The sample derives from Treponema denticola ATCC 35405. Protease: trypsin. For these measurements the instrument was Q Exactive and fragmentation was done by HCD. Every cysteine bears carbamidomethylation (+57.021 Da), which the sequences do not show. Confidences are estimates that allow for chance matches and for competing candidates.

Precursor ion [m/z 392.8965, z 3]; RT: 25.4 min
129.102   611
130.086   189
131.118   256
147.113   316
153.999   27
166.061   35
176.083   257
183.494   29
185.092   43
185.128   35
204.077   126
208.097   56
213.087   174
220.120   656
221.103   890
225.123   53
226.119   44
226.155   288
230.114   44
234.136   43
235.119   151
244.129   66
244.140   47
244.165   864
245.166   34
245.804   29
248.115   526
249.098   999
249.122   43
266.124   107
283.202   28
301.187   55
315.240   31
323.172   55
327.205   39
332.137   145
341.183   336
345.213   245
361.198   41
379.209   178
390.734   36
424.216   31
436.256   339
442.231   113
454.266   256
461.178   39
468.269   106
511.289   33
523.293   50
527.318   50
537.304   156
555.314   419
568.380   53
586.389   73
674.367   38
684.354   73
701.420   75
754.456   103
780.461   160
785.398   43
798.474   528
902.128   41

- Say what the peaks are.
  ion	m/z
y1	147.113
y2	244.165
y3	345.213
y5	586.389
y6	701.420
y7	798.474
y8++	468.269
b3	379.209
y1-H2O	129.102
y1-NH3	130.086
y2-H2O	226.155
y3-H2O	327.205
y5-H2O	568.380
y7-H2O	780.461
y7-H2O++	390.734
y9-H2O++	523.293
b2-NH3	225.123
b3-H2O	361.198
int(PDK)	341.183
int(PDKL)	454.266
int(PDKLT)	555.314

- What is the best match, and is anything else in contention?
  IQHPDKLTPK
Reliability: 99%

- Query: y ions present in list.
  y1, y2, y3, y5, y6, y7 and y8.

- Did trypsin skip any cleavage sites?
  The number of missed sites is 1: after K6.

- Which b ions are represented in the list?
  b3.

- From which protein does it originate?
  LysM domain protein (TDE_0018, Q73RR7), residues 106 to 115.